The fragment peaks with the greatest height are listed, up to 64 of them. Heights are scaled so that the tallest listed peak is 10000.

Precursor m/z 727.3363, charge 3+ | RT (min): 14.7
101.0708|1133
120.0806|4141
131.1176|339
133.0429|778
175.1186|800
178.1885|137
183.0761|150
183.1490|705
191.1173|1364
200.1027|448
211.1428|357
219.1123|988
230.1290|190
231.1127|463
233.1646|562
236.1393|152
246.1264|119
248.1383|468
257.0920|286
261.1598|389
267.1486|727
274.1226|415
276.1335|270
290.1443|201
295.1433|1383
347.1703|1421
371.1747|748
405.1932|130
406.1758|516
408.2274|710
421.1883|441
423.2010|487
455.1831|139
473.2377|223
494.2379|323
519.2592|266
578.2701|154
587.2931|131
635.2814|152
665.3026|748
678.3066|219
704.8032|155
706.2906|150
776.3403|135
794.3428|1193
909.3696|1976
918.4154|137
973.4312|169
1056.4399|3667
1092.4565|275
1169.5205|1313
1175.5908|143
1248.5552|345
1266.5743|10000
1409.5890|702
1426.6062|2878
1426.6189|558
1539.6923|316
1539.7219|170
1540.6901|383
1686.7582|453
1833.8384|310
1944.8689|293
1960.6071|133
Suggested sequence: FAQFFLC[+57.0215]PLFDESC[+57.0215]KDR
Probability correct: 99%
Elemental formula: C99H142N24O28S2 | Precursor error: +0.2 ppm | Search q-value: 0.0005 | Precursor neutral mass: 2178.987 Da
Labelled peaks: imm(Q) 101.0708 | imm(F) 120.0806 | imm(C(cam)) 133.0429 | y1 175.1186 | internal PL-CO 183.1490 | a2 191.1173 | internal AQ 200.1027 | internal PL 211.1428 | b2 219.1123 | internal FL-CO 233.1646 | internal LC[+57.0215]-CO 246.1264 | internal QF-CO 248.1383 | internal FL 261.1598 | internal FF-CO 267.1486 | internal LC[+57.0215] 274.1226 | internal QF 276.1335 | y2 290.1443 | internal FF 295.1433 | b3 347.1703 | internal LC[+57.0215]P 371.1747 | internal FFL 408.2274 | internal FLC[+57.0215] 421.1883 | internal QFF 423.2010 | internal PLFD 473.2377 | b4 494.2379 | y4 578.2701 | y5 665.3026 | y11-H2O(2+) 704.8032 | y6-H2O 776.3403 | y6 794.3428 | y7 909.3696 | y8 1056.4399 | y9 1169.5205 | y10-H2O 1248.5552 | y10 1266.5743 | y11-NH3 1409.5890 | y11 1426.6062 | y12 1539.6923 | y12 M+1 1540.6901 | y13 1686.7582 | y14 1833.8384 | y15-NH3 1944.8689

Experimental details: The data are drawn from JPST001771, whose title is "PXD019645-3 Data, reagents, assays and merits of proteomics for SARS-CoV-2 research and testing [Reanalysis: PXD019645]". Sample details: material: cells. Proteolysis: trypsin. MS/MS acquired on Orbitrap Fusion Lumos.